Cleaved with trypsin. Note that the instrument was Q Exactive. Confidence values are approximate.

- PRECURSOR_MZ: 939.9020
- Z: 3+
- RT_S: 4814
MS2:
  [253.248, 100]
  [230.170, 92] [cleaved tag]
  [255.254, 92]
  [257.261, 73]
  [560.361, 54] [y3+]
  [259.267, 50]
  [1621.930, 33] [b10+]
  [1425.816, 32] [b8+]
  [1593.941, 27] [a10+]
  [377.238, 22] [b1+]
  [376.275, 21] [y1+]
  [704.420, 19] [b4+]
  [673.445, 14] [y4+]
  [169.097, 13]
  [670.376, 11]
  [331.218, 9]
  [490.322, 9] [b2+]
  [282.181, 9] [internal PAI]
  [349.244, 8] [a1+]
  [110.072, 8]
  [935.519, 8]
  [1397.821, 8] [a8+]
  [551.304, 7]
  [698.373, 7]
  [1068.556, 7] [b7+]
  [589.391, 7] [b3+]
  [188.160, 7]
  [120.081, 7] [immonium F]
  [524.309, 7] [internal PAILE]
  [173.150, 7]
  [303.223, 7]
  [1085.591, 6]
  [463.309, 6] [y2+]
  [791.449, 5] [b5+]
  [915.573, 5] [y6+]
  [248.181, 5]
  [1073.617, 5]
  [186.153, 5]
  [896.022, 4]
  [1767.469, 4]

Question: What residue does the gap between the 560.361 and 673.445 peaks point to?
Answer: The residue matching the gap of 113.084 is leucine or isoleucine (L/I), residue mass 113.084.

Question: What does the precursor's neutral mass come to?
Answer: First m/z − 1.00728, then × 3: 2816.684 Da.

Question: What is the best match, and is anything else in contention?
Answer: [+229.1629]-FLVDSYNK[+229.1629]PVPAILEIPSK[+229.1629] (99%)